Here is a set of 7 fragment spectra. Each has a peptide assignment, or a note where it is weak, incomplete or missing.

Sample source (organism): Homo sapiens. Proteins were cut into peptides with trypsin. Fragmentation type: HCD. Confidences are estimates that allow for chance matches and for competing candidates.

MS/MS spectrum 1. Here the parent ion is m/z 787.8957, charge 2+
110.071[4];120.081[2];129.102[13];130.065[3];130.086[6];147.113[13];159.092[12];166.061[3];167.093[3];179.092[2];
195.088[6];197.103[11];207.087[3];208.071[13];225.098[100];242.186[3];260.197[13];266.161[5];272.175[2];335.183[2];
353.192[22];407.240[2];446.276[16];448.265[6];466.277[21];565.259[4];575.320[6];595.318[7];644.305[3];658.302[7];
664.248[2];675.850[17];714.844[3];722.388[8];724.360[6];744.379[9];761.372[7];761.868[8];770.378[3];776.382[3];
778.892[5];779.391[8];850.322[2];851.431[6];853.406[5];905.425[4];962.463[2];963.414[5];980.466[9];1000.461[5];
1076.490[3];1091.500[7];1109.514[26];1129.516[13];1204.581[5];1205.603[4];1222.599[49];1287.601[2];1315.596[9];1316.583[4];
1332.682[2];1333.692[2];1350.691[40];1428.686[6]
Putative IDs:
- SHKLEEEFEWLK (secure, 99%)
Modified residues: none
Labelled peaks:
110.071[4] = immonium H;120.081[2] = immonium F;129.102[13] = y1-H2O;130.065[3] = unassigned;130.086[6] = y1-NH3;147.113[13] = y1;159.092[12] = immonium W;166.061[3] = unassigned;167.093[3] = unassigned;179.092[2] = unassigned;
195.088[6] = unassigned;197.103[11] = a2;207.087[3] = b2-H2O;208.071[13] = unassigned;225.098[100] = b2;242.186[3] = y2-H2O;260.197[13] = y2;266.161[5] = int(HK);272.175[2] = unassigned;335.183[2] = b3-H2O;
353.192[22] = b3;407.240[2] = unassigned;446.276[16] = y3;448.265[6] = b4-H2O;466.277[21] = b4;565.259[4] = b9^2;575.320[6] = y4;595.318[7] = b5;644.305[3] = unassigned;658.302[7] = b10^2;
664.248[2] = unassigned;675.850[17] = y10^2;714.844[3] = b11^2;722.388[8] = y5;724.360[6] = b6;744.379[9] = y11^2;761.372[7] = unassigned;761.868[8] = unassigned;770.378[3] = unassigned;776.382[3] = unassigned;
778.892[5] = p-H2O^2;779.391[8] = p-H2O^2 13C;850.322[2] = unassigned;851.431[6] = y6;853.406[5] = b7;905.425[4] = unassigned;962.463[2] = y7-H2O;963.414[5] = unassigned;980.466[9] = y7;1000.461[5] = unassigned;
1076.490[3] = unassigned;1091.500[7] = y8-H2O;1109.514[26] = y8;1129.516[13] = b9;1204.581[5] = y9-H2O;1205.603[4] = unassigned;1222.599[49] = y9;1287.601[2] = a10;1315.596[9] = b10;1316.583[4] = unassigned;
1332.682[2] = y10-H2O;1333.692[2] = y10-H2O 13C;1350.691[40] = y10;1428.686[6] = b11

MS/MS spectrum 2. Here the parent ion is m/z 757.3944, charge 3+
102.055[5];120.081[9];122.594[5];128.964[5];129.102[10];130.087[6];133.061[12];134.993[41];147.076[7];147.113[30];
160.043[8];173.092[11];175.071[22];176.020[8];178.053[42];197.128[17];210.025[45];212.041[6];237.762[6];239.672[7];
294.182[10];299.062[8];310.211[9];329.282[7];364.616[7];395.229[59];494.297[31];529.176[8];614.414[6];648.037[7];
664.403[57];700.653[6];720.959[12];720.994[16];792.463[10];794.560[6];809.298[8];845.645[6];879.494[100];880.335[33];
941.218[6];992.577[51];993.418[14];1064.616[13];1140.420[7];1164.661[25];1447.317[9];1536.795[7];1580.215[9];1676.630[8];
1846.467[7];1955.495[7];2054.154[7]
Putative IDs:
- SSGDSEM(+15.99)VALLTALSQGLVTFK (secure, 99%)
Modified residues: oxidation on M7
Labelled peaks:
102.055[5] = immonium E;120.081[9] = immonium F;122.594[5] = unassigned;128.964[5] = unassigned;129.102[10] = y1-H2O;130.087[6] = y1-NH3;133.061[12] = unassigned;134.993[41] = unassigned;147.076[7] = a2;147.113[30] = y1;
160.043[8] = unassigned;173.092[11] = int(TA);175.071[22] = b2;176.020[8] = unassigned;178.053[42] = unassigned;197.128[17] = unassigned;210.025[45] = unassigned;212.041[6] = unassigned;237.762[6] = unassigned;239.672[7] = unassigned;
294.182[10] = y2;299.062[8] = unassigned;310.211[9] = unassigned;329.282[7] = unassigned;364.616[7] = unassigned;395.229[59] = y3;494.297[31] = y4;529.176[8] = unassigned;614.414[6] = unassigned;648.037[7] = unassigned;
664.403[57] = y6;700.653[6] = unassigned;720.959[12] = unassigned;720.994[16] = unassigned;792.463[10] = y7;794.560[6] = unassigned;809.298[8] = b8;845.645[6] = unassigned;879.494[100] = y8;880.335[33] = b9;
941.218[6] = unassigned;992.577[51] = y9;993.418[14] = b10;1064.616[13] = unassigned;1140.420[7] = unassigned;1164.661[25] = y11;1447.317[9] = unassigned;1536.795[7] = unassigned;1580.215[9] = unassigned;1676.630[8] = unassigned;
1846.467[7] = unassigned;1955.495[7] = unassigned;2054.154[7] = unassigned

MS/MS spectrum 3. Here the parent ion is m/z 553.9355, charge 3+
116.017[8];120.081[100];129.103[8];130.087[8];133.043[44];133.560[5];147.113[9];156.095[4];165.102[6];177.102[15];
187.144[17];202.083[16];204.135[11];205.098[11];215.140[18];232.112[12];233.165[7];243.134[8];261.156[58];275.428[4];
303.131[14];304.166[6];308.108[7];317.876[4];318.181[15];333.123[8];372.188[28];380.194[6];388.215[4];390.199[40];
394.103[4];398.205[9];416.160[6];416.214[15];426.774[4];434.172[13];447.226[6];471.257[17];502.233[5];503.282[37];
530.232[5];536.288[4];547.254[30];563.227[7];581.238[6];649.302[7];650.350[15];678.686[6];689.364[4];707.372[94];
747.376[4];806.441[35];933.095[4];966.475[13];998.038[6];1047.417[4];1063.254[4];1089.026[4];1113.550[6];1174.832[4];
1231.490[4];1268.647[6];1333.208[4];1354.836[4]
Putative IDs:
- ITSNMFC(+57.02)VGFLEGGK (probable, 90%)
Modified residues: carbamidomethylation on C7
Labelled peaks:
116.017[8] = unassigned;120.081[100] = immonium F;129.103[8] = y1-H2O;130.087[8] = y1-NH3;133.043[44] = immonium C(cam);133.560[5] = unassigned;147.113[9] = y1;156.095[4] = unassigned;165.102[6] = unassigned;177.102[15] = int(GF-CO);
187.144[17] = a2;202.083[16] = int(SN);204.135[11] = y2;205.098[11] = int(GF);215.140[18] = b2;232.112[12] = unassigned;233.165[7] = unassigned;243.134[8] = int(LE);261.156[58] = y3;275.428[4] = unassigned;
303.131[14] = int(TSN);304.166[6] = int(VGF);308.108[7] = int(FC(+57.02));317.876[4] = unassigned;318.181[15] = int(GFL);333.123[8] = int(SNM);372.188[28] = y4-H2O;380.194[6] = unassigned;388.215[4] = unassigned;390.199[40] = y4;
394.103[4] = unassigned;398.205[9] = b4-H2O;416.160[6] = unassigned;416.214[15] = b4;426.774[4] = unassigned;434.172[13] = int(TSNM);447.226[6] = int(GFLE);471.257[17] = unassigned;502.233[5] = unassigned;503.282[37] = y5;
530.232[5] = b5-NH3;536.288[4] = unassigned;547.254[30] = b5;563.227[7] = unassigned;581.238[6] = unassigned;649.302[7] = unassigned;650.350[15] = y6;678.686[6] = unassigned;689.364[4] = y7-H2O;707.372[94] = y7;
747.376[4] = unassigned;806.441[35] = y8;933.095[4] = unassigned;966.475[13] = y9;998.038[6] = unassigned;1047.417[4] = unassigned;1063.254[4] = unassigned;1089.026[4] = unassigned;1113.550[6] = y10;1174.832[4] = unassigned;
1231.490[4] = unassigned;1268.647[6] = unassigned;1333.208[4] = unassigned;1354.836[4] = unassigned

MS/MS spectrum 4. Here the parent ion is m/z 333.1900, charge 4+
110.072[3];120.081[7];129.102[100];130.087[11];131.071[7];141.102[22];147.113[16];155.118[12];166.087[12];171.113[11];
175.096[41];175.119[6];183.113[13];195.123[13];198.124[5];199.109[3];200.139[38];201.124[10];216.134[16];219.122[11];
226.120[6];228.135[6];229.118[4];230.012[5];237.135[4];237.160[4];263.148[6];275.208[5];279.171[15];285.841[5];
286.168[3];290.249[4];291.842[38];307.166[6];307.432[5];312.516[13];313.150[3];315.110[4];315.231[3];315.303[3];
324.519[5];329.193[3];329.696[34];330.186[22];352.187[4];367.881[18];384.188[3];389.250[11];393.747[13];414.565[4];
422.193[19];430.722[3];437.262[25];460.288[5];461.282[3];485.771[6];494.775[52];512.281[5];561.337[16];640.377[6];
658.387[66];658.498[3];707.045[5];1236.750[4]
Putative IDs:
- N(+0.98)ILDSKPTANKK (secure, 98%)
Modified residues: deamidation on N1
Labelled peaks:
110.072[3] = unassigned;120.081[7] = unassigned;129.102[100] = y1-H2O;130.087[11] = y1-NH3;131.071[7] = unassigned;141.102[22] = unassigned;147.113[16] = y1;155.118[12] = unassigned;166.087[12] = unassigned;171.113[11] = int(PT-CO);
175.096[41] = unassigned;175.119[6] = unassigned;183.113[13] = unassigned;195.123[13] = unassigned;198.124[5] = int(SK-H2O);199.109[3] = int(PT);200.139[38] = unassigned;201.124[10] = a2;216.134[16] = int(SK);219.122[11] = unassigned;
226.120[6] = unassigned;228.135[6] = unassigned;229.118[4] = b2;230.012[5] = unassigned;237.135[4] = unassigned;237.160[4] = unassigned;263.148[6] = unassigned;275.208[5] = y2;279.171[15] = unassigned;285.841[5] = unassigned;
286.168[3] = unassigned;290.249[4] = unassigned;291.842[38] = y8^3;307.166[6] = unassigned;307.432[5] = unassigned;312.516[13] = unassigned;313.150[3] = unassigned;315.110[4] = unassigned;315.231[3] = unassigned;315.303[3] = unassigned;
324.519[5] = unassigned;329.193[3] = unassigned;329.696[34] = y6^2;330.186[22] = y9^3;352.187[4] = unassigned;367.881[18] = y10^3;384.188[3] = int(PTAN);389.250[11] = y3;393.747[13] = y7^2;414.565[4] = unassigned;
422.193[19] = unassigned;430.722[3] = unassigned;437.262[25] = y8^2;460.288[5] = y4;461.282[3] = unassigned;485.771[6] = y9-H2O^2;494.775[52] = y9^2;512.281[5] = int(PTANK);561.337[16] = y5;640.377[6] = y6-H2O;
658.387[66] = y6;658.498[3] = unassigned;707.045[5] = unassigned;1236.750[4] = unassigned

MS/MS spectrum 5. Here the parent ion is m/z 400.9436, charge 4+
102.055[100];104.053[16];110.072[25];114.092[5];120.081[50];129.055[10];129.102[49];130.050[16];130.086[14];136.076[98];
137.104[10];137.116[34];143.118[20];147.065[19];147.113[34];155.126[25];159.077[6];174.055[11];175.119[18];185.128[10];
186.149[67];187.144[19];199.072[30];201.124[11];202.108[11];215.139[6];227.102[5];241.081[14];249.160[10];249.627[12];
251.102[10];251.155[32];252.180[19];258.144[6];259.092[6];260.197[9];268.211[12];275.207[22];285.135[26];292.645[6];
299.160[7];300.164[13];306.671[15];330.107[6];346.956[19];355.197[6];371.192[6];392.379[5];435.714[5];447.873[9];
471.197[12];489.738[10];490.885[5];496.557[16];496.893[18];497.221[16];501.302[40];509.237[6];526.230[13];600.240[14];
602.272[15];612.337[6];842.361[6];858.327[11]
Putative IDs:
- LFHAN(+0.98)EEEEPEKK (secure, 99%)
Modified residues: deamidation on N5
Labelled peaks:
102.055[100] = immonium E;104.053[16] = unassigned;110.072[25] = immonium H;114.092[5] = unassigned;120.081[50] = immonium F;129.055[10] = unassigned;129.102[49] = y1-H2O;130.050[16] = unassigned;130.086[14] = y1-NH3;136.076[98] = unassigned;
137.104[10] = unassigned;137.116[34] = unassigned;143.118[20] = unassigned;147.065[19] = unassigned;147.113[34] = y1;155.126[25] = unassigned;159.077[6] = unassigned;174.055[11] = unassigned;175.119[18] = unassigned;185.128[10] = unassigned;
186.149[67] = unassigned;187.144[19] = unassigned;199.072[30] = unassigned;201.124[11] = unassigned;202.108[11] = unassigned;215.139[6] = unassigned;227.102[5] = unassigned;241.081[14] = unassigned;249.160[10] = unassigned;249.627[12] = unassigned;
251.102[10] = unassigned;251.155[32] = y4^2;252.180[19] = unassigned;258.144[6] = unassigned;259.092[6] = unassigned;260.197[9] = unassigned;268.211[12] = unassigned;275.207[22] = y2;285.135[26] = unassigned;292.645[6] = b5^2;
299.160[7] = unassigned;300.164[13] = unassigned;306.671[15] = y5-H2O^2;330.107[6] = unassigned;346.956[19] = unassigned;355.197[6] = int(PEK);371.192[6] = y6-H2O^2;392.379[5] = unassigned;435.714[5] = y7-H2O^2;447.873[9] = unassigned;
471.197[12] = int(FHAN(+0.98));489.738[10] = unassigned;490.885[5] = unassigned;496.557[16] = y12^3;496.893[18] = y12^3 13C;497.221[16] = unassigned;501.302[40] = y4;509.237[6] = y8^2;526.230[13] = unassigned;600.240[14] = unassigned;
602.272[15] = y10^2;612.337[6] = y5-H2O;842.361[6] = b7;858.327[11] = unassigned

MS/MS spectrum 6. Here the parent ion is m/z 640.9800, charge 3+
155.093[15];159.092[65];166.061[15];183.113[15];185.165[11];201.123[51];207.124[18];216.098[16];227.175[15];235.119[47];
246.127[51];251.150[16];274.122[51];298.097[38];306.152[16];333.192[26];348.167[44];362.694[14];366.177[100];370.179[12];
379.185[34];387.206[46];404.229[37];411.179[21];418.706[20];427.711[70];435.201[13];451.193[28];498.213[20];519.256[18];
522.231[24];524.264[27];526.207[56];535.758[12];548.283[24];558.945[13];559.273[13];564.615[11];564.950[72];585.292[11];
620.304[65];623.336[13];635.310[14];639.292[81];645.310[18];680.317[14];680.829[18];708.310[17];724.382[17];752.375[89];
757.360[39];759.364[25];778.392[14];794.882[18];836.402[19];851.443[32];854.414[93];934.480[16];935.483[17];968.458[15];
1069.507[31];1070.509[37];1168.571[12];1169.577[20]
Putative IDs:
- DLHC(+57.02)LLVTNPHTDAWK at M+1 (favoured, 80%)
- DLHC(+57.02)LLVTN(+0.98)PHTDAWK (outside chance, 5%)
A deamidated peptide is hard to tell from a heavier isotope of the unmodified one.
Labelled peaks for the first candidate:
155.093[15] = unassigned;159.092[65] = immonium W;166.061[15] = unassigned;183.113[15] = unassigned;185.165[11] = unassigned;201.123[51] = a2;207.124[18] = int(PH-CO);216.098[16] = int(TN);227.175[15] = int(LL);235.119[47] = int(PH);
246.127[51] = int(C(+57.02)L-CO);251.150[16] = int(LH);274.122[51] = int(C(+57.02)L);298.097[38] = int(HC(+57.02));306.152[16] = unassigned;333.192[26] = y2;348.167[44] = b3-H2O;362.694[14] = unassigned;366.177[100] = b3;370.179[12] = y6-H2O^2;
379.185[34] = y6^2;387.206[46] = y3-NH3;404.229[37] = y3;411.179[21] = int(LHC(+57.02));418.706[20] = y7-H2O^2;427.711[70] = y7^2;435.201[13] = unassigned;451.193[28] = int(PHTD);498.213[20] = a4;519.256[18] = y4;
522.231[24] = int(PHTDA);524.264[27] = int(LHC(+57.02)L);526.207[56] = b4;535.758[12] = unassigned;548.283[24] = unassigned;558.945[13] = unassigned;559.273[13] = unassigned;564.615[11] = y14^3;564.950[72] = y14^3 13C;585.292[11] = unassigned;
620.304[65] = y5;623.336[13] = unassigned;635.310[14] = unassigned;639.292[81] = b5;645.310[18] = unassigned;680.317[14] = unassigned;680.829[18] = unassigned;708.310[17] = int(PHTDAW);724.382[17] = a6;752.375[89] = b6;
757.360[39] = y6;759.364[25] = unassigned;778.392[14] = unassigned;794.882[18] = unassigned;836.402[19] = y7-H2O;851.443[32] = b7;854.414[93] = y7;934.480[16] = b8-H2O;935.483[17] = b8-H2O 13C;968.458[15] = y8;
1069.507[31] = y9;1070.509[37] = y9 13C;1168.571[12] = y10;1169.577[20] = y10 13C

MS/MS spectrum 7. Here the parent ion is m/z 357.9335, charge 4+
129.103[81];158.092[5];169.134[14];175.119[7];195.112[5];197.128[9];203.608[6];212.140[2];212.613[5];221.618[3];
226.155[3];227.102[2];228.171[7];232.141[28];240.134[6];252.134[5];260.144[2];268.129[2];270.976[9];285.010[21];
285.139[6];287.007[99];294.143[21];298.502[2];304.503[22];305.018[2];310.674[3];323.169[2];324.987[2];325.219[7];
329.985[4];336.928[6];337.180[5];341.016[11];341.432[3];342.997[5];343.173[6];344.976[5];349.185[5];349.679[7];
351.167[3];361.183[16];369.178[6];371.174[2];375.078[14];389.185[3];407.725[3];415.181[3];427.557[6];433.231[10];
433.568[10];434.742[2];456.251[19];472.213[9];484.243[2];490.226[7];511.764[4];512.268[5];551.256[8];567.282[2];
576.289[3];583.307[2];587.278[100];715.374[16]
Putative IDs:
- MKQ(+0.98)EPVKPEEGR (secure, 99%)
Modified residues: deamidation on Q3
Labelled peaks:
129.103[81] = unassigned;158.092[5] = y1-NH3;169.134[14] = int(PV-CO);175.119[7] = y1;195.112[5] = unassigned;197.128[9] = int(PV);203.608[6] = unassigned;212.140[2] = unassigned;212.613[5] = unassigned;221.618[3] = unassigned;
226.155[3] = int(KP);227.102[2] = int(EP);228.171[7] = int(VK);232.141[28] = y2;240.134[6] = unassigned;252.134[5] = unassigned;260.144[2] = b2;268.129[2] = unassigned;270.976[9] = unassigned;285.010[21] = unassigned;
285.139[6] = y5-H2O^2;287.007[99] = unassigned;294.143[21] = y5^2;298.502[2] = unassigned;304.503[22] = y8^3;305.018[2] = unassigned;310.674[3] = unassigned;323.169[2] = unassigned;324.987[2] = unassigned;325.219[7] = unassigned;
329.985[4] = unassigned;336.928[6] = unassigned;337.180[5] = unassigned;341.016[11] = unassigned;341.432[3] = unassigned;342.997[5] = unassigned;343.173[6] = y3-H2O;344.976[5] = unassigned;349.185[5] = y6-H2O^2;349.679[7] = y6-NH3^2;
351.167[3] = unassigned;361.183[16] = y3;369.178[6] = unassigned;371.174[2] = b3-H2O;375.078[14] = unassigned;389.185[3] = b3;407.725[3] = y7^2;415.181[3] = unassigned;427.557[6] = unassigned;433.231[10] = y11^3;
433.568[10] = y11^3 13C;434.742[2] = unassigned;456.251[19] = y8^2;472.213[9] = y4-H2O;484.243[2] = int(KQ(+0.98)EP);490.226[7] = y4;511.764[4] = y9-H2O^2;512.268[5] = y9-H2O^2 13C;551.256[8] = unassigned;567.282[2] = unassigned;
576.289[3] = y10-H2O^2;583.307[2] = unassigned;587.278[100] = y5;715.374[16] = y6